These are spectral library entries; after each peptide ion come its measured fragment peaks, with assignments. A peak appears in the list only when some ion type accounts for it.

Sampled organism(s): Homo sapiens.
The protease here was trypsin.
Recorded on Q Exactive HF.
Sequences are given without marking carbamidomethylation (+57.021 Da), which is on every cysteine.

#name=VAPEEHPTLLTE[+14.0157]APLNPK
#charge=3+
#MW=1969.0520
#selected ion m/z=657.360
- 110.072|71 [immonium H]
- 129.102|65 [y1-H2O]
- 130.086|40 [y1-NH3]
- 143.118|78 [a2]
- 147.112|40 [y1]
- 171.113|51 [b2]
- 226.154|14 [y2-H2O]
- 244.165|66 [y2]
- 284.677|16 [y5++]
- 325.186|43 [internal PLN]
- 341.183|10 [y3-NH3]
- 356.145|10 [internal PEE]
- 358.206|15 [y3]
- 465.209|16 [internal EHPT]
- 568.344|100 [y5]
- 639.380|59 [y6]
- 782.440|28 [y7]
- 883.481|36 [y8]
- 900.482|12 [y16++]
- 1307.737|30 [y12]
Reliability: 0.90

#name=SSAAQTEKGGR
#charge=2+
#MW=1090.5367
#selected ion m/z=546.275
- 101.072|7 [immonium Q]
- 102.055|6 [immonium E]
- 143.081|8 [internal AA]
- 147.076|26 [a2]
- 157.061|34 [b2-H2O]
- 159.076|8 [internal SA]
- 175.071|28 [b2]
- 175.118|7 [y1]
- 200.103|12 [internal AQ]
- 228.098|81 [b3-H2O]
- 246.108|39 [b3]
- 289.159|35 [y3]
- 317.145|11 [b4]
- 379.198|12 [y7-H2O++]
- 379.693|13 [y7-NH3++]
- 388.204|13 [y7++]
- 417.254|29 [y4]
- 423.725|39 [y8++]
- 459.242|28 [y9++]
- 502.752|21 [y10++]
- 537.270|22 [parent-H2O++]
- 537.761|6 [parent-NH3++]
- 647.347|100 [y6]
- 757.382|12 [y7-H2O]
- 758.375|23 [y7-NH3]
- 775.402|62 [y7]
- 846.443|60 [y8]
- 917.471|22 [y9]
Reliability: 0.99